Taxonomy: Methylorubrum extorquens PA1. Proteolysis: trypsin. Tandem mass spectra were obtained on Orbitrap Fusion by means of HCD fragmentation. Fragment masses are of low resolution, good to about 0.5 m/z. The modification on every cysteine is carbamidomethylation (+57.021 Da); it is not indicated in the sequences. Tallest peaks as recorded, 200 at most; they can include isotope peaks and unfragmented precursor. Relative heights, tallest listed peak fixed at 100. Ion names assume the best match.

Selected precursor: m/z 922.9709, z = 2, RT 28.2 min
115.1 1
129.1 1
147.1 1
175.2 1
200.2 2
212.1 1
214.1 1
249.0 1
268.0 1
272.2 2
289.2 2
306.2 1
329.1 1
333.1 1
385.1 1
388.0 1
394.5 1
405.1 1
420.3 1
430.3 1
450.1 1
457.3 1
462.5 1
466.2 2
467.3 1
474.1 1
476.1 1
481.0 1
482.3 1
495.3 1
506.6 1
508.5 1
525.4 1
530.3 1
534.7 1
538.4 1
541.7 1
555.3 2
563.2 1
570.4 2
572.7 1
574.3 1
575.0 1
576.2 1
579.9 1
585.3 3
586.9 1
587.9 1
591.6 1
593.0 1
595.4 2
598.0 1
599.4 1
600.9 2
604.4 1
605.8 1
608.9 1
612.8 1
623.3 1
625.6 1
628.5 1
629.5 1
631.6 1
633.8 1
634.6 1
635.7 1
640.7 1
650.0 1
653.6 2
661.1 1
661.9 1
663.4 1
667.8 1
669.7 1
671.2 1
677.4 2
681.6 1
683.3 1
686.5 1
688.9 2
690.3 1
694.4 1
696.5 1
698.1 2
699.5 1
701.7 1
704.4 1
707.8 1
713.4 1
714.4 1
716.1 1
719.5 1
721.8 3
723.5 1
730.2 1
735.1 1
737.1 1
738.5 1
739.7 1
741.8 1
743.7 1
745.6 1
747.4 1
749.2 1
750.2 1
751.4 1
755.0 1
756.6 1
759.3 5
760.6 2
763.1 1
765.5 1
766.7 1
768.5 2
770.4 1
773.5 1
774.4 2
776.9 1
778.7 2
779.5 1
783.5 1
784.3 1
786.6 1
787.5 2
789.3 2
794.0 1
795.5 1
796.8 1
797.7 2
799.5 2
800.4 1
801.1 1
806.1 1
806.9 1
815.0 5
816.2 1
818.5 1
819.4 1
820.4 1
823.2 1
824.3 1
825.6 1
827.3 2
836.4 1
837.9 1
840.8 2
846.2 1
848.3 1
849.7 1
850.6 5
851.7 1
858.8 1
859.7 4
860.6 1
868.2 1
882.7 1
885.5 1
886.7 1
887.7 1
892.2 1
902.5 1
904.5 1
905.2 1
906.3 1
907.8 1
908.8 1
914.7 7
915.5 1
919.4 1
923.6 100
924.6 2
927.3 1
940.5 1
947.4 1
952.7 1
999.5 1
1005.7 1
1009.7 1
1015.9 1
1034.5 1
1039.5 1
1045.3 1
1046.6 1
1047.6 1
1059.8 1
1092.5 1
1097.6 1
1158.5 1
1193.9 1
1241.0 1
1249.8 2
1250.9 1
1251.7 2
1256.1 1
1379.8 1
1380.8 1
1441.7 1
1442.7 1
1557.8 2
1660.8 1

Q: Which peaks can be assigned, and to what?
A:
- 147.1: y1
- 289.2: y3
- 574.3: y6
- 1046.6: y10
- 1379.8: y13
- 759.3: y14²⁺
- 200.2: b2
- 329.1: b3
- 466.2: b4
- 595.4: b5
- 799.5: b7
- 1441.7: b13
- 721.8: b13²⁺
- 129.1: y1-H2O
- 457.3: y5-H2O
- 467.3: b4 isotope
- 800.4: b7 isotope

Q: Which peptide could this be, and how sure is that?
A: KAEHEGFKVMNVADAAK (confidence 0.99)

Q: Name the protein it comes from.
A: Ketol-acid reductoisomerase (NADP(+)) (ilvC, A9VZF3), residues 56 to 72.

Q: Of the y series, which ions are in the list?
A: y1, y3, y6, y10, y13 and y14.

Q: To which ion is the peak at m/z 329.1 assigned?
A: m/z 329.1 is due to b3, that is, the first 3 residues (KAE), charge 1+.

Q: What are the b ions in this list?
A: b2, b3, b4, b5, b7 and b13.